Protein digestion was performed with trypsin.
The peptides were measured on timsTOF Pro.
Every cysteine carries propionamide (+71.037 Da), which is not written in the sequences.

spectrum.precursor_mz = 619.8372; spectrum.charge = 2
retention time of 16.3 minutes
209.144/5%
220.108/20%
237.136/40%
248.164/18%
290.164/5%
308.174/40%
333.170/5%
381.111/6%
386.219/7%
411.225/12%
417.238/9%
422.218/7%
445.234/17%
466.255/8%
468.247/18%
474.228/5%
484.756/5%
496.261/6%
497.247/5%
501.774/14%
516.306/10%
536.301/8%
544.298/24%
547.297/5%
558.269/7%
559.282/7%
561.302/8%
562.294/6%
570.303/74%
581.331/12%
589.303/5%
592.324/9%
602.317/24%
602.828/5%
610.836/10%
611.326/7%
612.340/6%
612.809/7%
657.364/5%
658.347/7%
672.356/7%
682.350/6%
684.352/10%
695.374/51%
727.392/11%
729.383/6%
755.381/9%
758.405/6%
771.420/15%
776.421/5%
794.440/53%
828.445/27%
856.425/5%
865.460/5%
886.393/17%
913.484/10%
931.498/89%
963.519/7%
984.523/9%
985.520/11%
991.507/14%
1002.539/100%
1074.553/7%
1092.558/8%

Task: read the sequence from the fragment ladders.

The neutral mass is 1237.660 Da for the 2+ precursor at m/z 619.8372.

From the C-terminus, the y series, with water plus one proton (19.018) as its origin:
y2 248.164: +229.146 = a gap that may be K + T (this step gives no order)
y3 411.225: +163.061 = Y
y4 468.247: +57.022 = G
y5 581.331: +113.084 = L/I
y6 695.374: +114.043 = N
y7 794.440: +99.066 = V
y8 931.498: +137.058 = H
y9 1002.539: +71.041 = A
Gap from the last y ion to MH+: 236.13 = a gap that may be H + V (this step gives no order)

Take a proton (1.007) as the start and read the b series from the N-terminus:
b2 237.136: +236.129 = a gap that may be H + V (this step gives no order)
b3 308.174: +71.038 = A
b4 445.234: +137.060 = H
b5 544.298: +99.064 = V
b6 658.347: +114.049 = N
b7 771.420: +113.073 = L/I
b8 828.445: +57.025 = G
b9 991.507: +163.062 = Y
b10 1092.558: +101.051 = T
Gap from the last b ion to MH+ - H2O: 128.10 = K

Putting the steps together: <236.129>AHVNLGYTK. This is not a full sequence. Any L could be I.

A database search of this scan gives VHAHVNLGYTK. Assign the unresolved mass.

VH weighs 236.127, for the gap of 236.129.
Total: 1237.657 Da calculated, 1237.660 Da from the precursor.

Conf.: 99%
Fragment assignments: 209.144 -> a2, 237.136 -> b2, 248.164 -> y2, 290.164 -> b3-H2O, 308.174 -> b3, 386.219 -> b7++, 411.225 -> y3, 417.238 -> a4, 422.218 -> internal AHVN, 445.234 -> b4, 466.255 -> y8++, 468.247 -> y4, 496.261 -> b9++, 501.774 -> y9++, 516.306 -> a5, 544.298 -> b5, 561.302 -> y10-H2O++, 570.303 -> y10++, 581.331 -> y5, 610.836 -> precursor-H2O++, 611.326 -> precursor-NH3++, 658.347 -> b6, 695.374 -> y6, 771.420 -> b7, 776.421 -> y7-H2O, 794.440 -> y7, 828.445 -> b8, 913.484 -> y8-H2O, 931.498 -> y8, 963.519 -> a9, 984.523 -> y9-H2O, 985.520 -> y9-NH3, 991.507 -> b9, 1002.539 -> y9, 1074.553 -> b10-H2O, 1092.558 -> b10